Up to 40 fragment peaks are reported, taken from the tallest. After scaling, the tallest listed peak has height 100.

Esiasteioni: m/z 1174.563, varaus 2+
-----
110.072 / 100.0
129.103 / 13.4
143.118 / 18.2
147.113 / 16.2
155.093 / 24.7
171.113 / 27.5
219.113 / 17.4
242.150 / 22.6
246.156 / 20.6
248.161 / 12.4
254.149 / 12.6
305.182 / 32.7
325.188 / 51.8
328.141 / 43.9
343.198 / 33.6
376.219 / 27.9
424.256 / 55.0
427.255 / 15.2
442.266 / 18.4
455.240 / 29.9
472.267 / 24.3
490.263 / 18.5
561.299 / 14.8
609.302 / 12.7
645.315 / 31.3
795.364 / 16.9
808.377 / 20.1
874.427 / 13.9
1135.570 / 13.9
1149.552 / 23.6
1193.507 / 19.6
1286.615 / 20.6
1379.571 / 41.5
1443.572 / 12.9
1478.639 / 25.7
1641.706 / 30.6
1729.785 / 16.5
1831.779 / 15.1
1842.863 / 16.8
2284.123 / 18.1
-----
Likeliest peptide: GLATVIENEAHFQTEM(ox)ANAGTK [confident]
Elemental formula: C99H158N28O36S | Calculated mass: 2347.1114 Da | Matched intensity: 57% | Bonds covered: 11 of 21 | Source protein: SFRICE_000812 (LOC118262944, A0A2H1VHQ7) | Organism: Spodoptera frugiperda | Neutral mass: 2347.111 Da
Peak assignments: 147.113 is y1, 248.161 is y2, 305.182 is y3, 376.219 is y4, 490.263 is y5, 561.299 is y6, 171.113 is b2, 242.150 is b3, 343.198 is b4, 442.266 is b5, 1135.570 is b11, 129.103 is y1-H2O, 874.427 is y9-CH4SO, 1149.552 is y11-CH4SO, 1286.615 is y12-CH4SO, 1729.785 is y16-CH4SO, 1842.863 is y17-CH4SO, 325.188 is b4-H2O, 424.256 is b5-H2O, 143.118 is a2, 110.072 is imm H

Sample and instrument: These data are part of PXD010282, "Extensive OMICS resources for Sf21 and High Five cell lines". The study's record names Spodoptera frugiperda and Trichoplusia ni. Experimental condition: strain: Sf21; material: cells; extract: tryptic peptides, high pH reversed-phase prefractionated; method: MaxQuant Andromeda peak list, HCD FTMS. Cleaved with trypsin. Peaks come from MaxQuant's processed lists, in which most multiply charged fragments are given as 1+.